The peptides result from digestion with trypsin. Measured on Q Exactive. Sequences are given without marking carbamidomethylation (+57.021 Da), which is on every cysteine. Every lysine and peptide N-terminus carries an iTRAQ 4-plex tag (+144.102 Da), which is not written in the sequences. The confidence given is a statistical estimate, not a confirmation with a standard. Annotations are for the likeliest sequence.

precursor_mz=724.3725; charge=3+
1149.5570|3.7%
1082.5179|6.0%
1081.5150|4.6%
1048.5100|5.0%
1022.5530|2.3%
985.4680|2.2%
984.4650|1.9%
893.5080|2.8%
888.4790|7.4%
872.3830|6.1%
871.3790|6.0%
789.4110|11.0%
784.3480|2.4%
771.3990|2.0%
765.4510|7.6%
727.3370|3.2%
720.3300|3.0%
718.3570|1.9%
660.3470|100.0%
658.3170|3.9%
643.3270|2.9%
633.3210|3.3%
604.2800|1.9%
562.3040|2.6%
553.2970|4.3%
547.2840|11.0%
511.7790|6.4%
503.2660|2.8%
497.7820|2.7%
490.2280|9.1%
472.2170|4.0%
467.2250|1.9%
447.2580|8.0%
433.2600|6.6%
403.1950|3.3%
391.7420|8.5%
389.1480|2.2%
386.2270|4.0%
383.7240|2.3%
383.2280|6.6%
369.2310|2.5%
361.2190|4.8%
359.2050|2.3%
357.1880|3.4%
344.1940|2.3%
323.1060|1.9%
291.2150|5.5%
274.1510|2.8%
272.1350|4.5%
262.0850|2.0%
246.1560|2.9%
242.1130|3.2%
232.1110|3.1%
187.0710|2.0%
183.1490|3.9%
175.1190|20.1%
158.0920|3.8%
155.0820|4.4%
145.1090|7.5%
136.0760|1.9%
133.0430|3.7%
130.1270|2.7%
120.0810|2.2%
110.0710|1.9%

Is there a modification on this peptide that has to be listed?
No.

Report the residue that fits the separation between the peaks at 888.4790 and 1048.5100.
A difference of 160.0310 is observed; it matches cysteine (C) with carbamidomethylation, residue mass 160.0306.

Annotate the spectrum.
  175.1190 y1
  789.4110 y7
  547.2840 y5
  447.2580 b5++
  765.4510 b4
  145.1090 tag ion
  888.4790 y8
  383.2280 b4++
  511.7790 b6++
  1048.5100 y9
  361.2190 y3
  553.2970 b7-H2O++
  158.0920 y1-NH3
  1149.5570 y10
  133.0430 immonium C(cam)
  503.2660 b6-NH3++
  893.5080 b5
  562.3040 b7++
  344.1940 y3-NH3
  1022.5530 b6
  389.1480 int CVE
  120.0810 immonium F
  771.3990 y7-H2O

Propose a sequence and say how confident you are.
1. KFSNQETCVEIGESVR: near certain

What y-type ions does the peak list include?
y1, y3, y5, y7, y8, y9 and y10.

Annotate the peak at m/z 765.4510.
The peak at m/z 765.4510 belongs to b4, i.e. the first 4 residues (KFSN), charge 1+.

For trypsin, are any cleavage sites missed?
Number missed: 1, directly after K1.